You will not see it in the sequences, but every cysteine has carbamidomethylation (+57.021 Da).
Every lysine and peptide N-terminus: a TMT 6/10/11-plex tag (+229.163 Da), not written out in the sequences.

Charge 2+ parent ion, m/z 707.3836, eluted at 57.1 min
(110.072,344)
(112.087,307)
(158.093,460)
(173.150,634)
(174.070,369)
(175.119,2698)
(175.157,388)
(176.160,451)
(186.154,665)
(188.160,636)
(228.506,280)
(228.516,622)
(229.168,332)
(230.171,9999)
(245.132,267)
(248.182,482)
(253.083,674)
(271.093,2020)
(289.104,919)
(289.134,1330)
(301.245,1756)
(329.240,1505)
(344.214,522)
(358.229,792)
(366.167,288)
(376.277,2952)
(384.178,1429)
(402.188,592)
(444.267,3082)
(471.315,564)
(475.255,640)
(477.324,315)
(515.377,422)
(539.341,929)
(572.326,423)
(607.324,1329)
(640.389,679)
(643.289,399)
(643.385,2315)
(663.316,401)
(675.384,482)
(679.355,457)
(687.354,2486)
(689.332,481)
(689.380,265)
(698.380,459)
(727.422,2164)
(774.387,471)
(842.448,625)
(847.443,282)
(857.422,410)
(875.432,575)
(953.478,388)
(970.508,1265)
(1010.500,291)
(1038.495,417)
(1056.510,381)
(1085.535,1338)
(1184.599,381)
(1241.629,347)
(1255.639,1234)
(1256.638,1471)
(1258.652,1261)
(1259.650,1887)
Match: NEDVSTYK
Conf.: low, 50%
Runners-up: NEVDSTYK [low, 45%]
Neutral mass: 1412.753 Da
Labelled peaks, assuming the first: 230.17 intact tag, 344.21 b(1), 376.28 y(1), 539.34 y(2), 640.39 y(3), 687.35 b(4), 698.38 precursor-H2O++, 727.42 y(4), 774.39 b(5), 847.44 a(6), 857.42 b(6)-H2O, 875.43 b(6), 1010.50 a(7), 1038.50 b(7)

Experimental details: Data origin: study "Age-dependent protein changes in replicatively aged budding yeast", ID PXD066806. Organism(s): Saccharomyces cerevisiae. Sample details: strain: BY4743 (diploid); material: isolated nuclei. The protease used was trypsin. MS used: Q Exactive.